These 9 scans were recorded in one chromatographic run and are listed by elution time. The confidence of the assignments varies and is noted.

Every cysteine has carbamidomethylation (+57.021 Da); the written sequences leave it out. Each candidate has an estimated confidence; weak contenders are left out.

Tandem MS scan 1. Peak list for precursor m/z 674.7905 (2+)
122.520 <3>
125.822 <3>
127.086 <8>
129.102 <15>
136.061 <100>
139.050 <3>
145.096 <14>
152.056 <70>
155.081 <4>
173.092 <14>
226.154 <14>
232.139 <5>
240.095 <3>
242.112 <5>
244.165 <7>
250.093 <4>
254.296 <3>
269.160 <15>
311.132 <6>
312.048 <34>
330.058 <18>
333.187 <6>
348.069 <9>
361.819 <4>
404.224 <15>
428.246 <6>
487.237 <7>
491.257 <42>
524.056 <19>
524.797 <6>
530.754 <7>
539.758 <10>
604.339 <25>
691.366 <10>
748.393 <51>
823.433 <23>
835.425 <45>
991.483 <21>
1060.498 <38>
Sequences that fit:
1. ATSS[Phospho]SSGSLSATGR: toss-up, 55%
2. ATSSS[Phospho]SGSLSATGR: long shot, 30%
3. ATS[Phospho]SSSGSLSATGR: long shot, 10%
Protein: Lamin-B2 (LMNB2, Q03252)
What each peak is (best match): 145.096: a2; 155.081: b2-H2O; 173.092: b2; 232.139: y2; 242.112: b3-H2O; 333.187: y3; 404.224: y4; 491.257: y5; 539.758: y12-H3PO4 2+; 604.339: y6; 691.366: y7; 748.393: y8; 835.425: y9; 991.483: y11-H3PO4

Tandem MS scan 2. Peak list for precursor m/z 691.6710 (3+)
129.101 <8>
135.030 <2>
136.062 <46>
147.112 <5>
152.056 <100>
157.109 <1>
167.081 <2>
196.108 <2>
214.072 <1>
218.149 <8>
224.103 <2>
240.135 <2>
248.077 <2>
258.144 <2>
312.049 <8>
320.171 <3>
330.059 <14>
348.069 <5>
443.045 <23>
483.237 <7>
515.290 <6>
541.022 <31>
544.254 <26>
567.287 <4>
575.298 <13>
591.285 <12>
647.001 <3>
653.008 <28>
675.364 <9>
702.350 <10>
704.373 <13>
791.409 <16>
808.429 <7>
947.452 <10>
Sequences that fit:
1. RYPSSISSS[Phospho]PQKDLTQAK: likely, 65%
2. RYPSSISS[Phospho]SPQKDLTQAK: long shot, 15%
Protein: Ubiquitin-associated protein 2-like (UBAP2L, Q14157)
What each peak is (best match): 129.101: y1-H2O; 147.112: y1; 218.149: y2; 320.171: b2; 591.285: b5; 675.364: y6; 704.373: b6; 791.409: b7; 947.452: b9-H3PO4

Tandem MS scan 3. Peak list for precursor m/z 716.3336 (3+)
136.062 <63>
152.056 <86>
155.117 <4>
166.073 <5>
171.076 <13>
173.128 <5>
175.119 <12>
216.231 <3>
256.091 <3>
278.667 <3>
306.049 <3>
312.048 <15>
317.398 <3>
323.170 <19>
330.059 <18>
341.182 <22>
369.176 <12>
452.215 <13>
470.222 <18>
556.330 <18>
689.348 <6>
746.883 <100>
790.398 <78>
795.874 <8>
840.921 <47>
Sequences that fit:
1. [Gln->pyro-Glu]-QGSITSPQANEQSVT[Phospho]PQRR: likely, 65%
2. [Gln->pyro-Glu]-QGSITSPQANEQS[Phospho]VTPQRR: long shot, 20%
Protein: Serine/arginine repetitive matrix protein 2 (SRRM2, Q9UQ35)
What each peak is (best match): 175.119: y1; 256.091: b3; 278.667: y4 2+; 341.182: a4; 369.176: b4; 452.215: b5-H2O; 470.222: b5; 556.330: y4; 746.883: y13-H3PO4 2+; 790.398: y14-H3PO4 2+; 795.874: y13 2+; 840.921: y15-H3PO4 2+

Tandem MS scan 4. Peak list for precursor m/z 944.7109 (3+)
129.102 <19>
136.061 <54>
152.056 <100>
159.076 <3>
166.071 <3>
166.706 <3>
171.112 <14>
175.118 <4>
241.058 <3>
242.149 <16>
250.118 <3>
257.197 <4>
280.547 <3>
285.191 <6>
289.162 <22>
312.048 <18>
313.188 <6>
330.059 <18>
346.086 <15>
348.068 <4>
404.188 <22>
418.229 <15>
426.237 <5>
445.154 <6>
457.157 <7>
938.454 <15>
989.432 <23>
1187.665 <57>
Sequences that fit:
1. VAAAPDEDLDGDDEDDAEDENNIDNR: very likely, 90%
Bond coverage: 7 of 25
Protein: EKC/KEOPS complex subunit GON7 (GON7, Q9BXV9)
What each peak is: 171.112: b2; 175.118: y1; 242.149: b3; 285.191: a4; 289.162: y2; 313.188: b4; 404.188: y3; 445.154: internal-AEDE; 457.157: internal-PDED; 989.432: y8

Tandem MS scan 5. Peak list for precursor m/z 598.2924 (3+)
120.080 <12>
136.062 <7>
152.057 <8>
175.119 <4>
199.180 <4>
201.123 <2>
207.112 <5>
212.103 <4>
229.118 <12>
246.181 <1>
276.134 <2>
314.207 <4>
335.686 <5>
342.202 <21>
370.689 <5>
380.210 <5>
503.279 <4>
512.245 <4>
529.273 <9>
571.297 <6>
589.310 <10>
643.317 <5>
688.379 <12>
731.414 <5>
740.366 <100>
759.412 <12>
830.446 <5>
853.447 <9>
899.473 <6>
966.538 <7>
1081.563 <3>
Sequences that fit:
1. SRPFTVAASFQSTS[Phospho]VK: toss-up, 40%
2. SRPFTVAASFQS[Phospho]TSVK: long shot, 30%
3. SRPFTVAASFQST[Phospho]SVK: long shot, 10%
4. SRPFTVAAS[Phospho]FQSTSVK: long shot, 10%
Protein: LIM domain and actin-binding protein 1 (LIMA1, Q9UHB6)
What each peak is (best match): 120.080: immonium F; 246.181: y2; 335.686: b6-H2O 2+; 380.210: b7 2+; 503.279: y5-H3PO4; 571.297: b5-H2O; 589.310: b5; 688.379: b6; 731.414: a7; 759.412: b7; 830.446: b8; 899.473: b9-H2O

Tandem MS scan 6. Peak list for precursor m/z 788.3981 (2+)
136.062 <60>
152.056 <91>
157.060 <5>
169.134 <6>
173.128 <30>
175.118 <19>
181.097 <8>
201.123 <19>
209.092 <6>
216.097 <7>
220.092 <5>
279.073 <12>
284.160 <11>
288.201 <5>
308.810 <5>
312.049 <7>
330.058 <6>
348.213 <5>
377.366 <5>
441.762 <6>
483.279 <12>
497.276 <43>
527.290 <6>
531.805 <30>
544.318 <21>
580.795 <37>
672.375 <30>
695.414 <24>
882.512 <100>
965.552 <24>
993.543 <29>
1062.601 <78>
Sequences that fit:
1. SLTNPT[Phospho]PIQQQLR: near certain, 99%
Bond coverage: 7 of 12
Protein: Ras GTPase-activating protein nGAP (RASAL2, Q9UJF2)
What each peak is: 173.128: a2; 175.118: y1; 201.123: b2; 216.097: internal-TN; 279.073: internal-PT[Phospho]; 284.160: b3-H2O; 288.201: y2; 441.762: y7 2+; 483.279: y8-H3PO4 2+; 527.290: y4-NH3; 531.805: y9-H3PO4 2+; 544.318: y4; 580.795: y9 2+; 672.375: y5; 882.512: y7; 965.552: y8-H3PO4; 1062.601: y9-H3PO4

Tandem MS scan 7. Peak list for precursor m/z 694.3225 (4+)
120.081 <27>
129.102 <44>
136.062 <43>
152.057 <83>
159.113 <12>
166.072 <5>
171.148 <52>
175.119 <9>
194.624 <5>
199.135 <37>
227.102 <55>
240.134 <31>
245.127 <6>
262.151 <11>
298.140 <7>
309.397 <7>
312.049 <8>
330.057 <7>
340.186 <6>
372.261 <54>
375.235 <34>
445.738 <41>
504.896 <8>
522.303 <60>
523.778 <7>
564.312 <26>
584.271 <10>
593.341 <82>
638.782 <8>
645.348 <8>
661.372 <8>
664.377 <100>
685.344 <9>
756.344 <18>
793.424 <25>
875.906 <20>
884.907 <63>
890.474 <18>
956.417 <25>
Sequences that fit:
1. EKPELS[Phospho]EPSHLNGPSSDPEAAFLSR: toss-up, 45%
2. EKPELSEPS[Phospho]HLNGPSSDPEAAFLSR: long shot, 20%
3. EKPELSEPSHLNGPS[Phospho]SDPEAAFLSR: long shot, 15%
4. EKPELSEPSHLNGPSS[Phospho]DPEAAFLSR: long shot, 10%
Protein: Serine/threonine-protein kinase WNK1 (WNK1, Q9H4A3)
What each peak is (best match): 120.081: immonium F; 175.119: y1; 227.102: internal-PE; 240.134: b2-H2O; 245.127: y2-NH3; 262.151: y2; 298.140: internal-PEA; 340.186: internal-PEL; 375.235: y3; 445.738: y8 2+; 522.303: y4; 593.341: y5; 664.377: y6; 793.424: y7; 890.474: y8

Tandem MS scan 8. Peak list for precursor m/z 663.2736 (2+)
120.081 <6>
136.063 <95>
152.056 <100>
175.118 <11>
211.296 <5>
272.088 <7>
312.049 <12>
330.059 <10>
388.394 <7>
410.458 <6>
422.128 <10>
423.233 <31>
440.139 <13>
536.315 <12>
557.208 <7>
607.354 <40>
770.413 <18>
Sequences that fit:
1. EGS[Phospho]DSYAITFR: likely, 70%
2. EGSDS[Phospho]YAITFR: long shot, 30%
Protein: 1-phosphatidylinositol 4,5-bisphosphate phosphodiesterase gamma-2 (PLCG2, P16885)
What each peak is (best match): 120.081: immonium F; 175.118: y1; 423.233: y3; 536.315: y4; 607.354: y5; 770.413: y6

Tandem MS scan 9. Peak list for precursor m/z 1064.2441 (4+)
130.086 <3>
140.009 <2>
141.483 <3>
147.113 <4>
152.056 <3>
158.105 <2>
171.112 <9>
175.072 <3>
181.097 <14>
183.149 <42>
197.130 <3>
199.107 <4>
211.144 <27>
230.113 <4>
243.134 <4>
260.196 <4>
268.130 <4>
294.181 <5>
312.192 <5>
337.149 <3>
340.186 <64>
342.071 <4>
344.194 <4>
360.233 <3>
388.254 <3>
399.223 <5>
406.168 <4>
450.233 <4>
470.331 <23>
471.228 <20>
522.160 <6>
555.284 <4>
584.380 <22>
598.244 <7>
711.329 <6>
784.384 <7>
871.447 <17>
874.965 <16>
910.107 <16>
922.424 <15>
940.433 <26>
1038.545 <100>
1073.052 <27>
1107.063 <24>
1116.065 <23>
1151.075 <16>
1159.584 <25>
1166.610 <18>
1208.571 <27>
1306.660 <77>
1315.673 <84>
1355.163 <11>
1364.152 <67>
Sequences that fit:
1. SSS[Phospho]PTSSLTQPIEMPTLSSS[Phospho]PTEERPTVGPGQQDNPLLK: likely, 65%
What each peak is: 130.086: y1-NH3; 147.113: y1; 175.072: b2; 260.196: y2; 294.181: internal-PTL-H2O; 312.192: internal-PTL; 340.186: internal-PIE; 342.071: b3; 399.223: internal-PTLS; 470.331: y4; 471.228: internal-PIEM; 522.160: b5-H2O; 584.380: y5; 874.965: y16 2+; 910.107: y25 3+; 1038.545: y19 2+; 1073.052: y20-H3PO4 2+; 1166.610: y11; 1315.673: y25-H3PO4 2+

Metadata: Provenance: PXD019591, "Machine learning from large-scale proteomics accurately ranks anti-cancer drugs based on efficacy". Species of origin: Homo sapiens. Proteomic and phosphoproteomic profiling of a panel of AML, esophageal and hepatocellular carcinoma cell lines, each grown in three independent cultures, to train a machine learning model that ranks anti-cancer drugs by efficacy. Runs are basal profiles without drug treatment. Experimental condition: material: cancer cell line. enzyme=trypsin. Instrument of acquisition: Q Exactive Plus.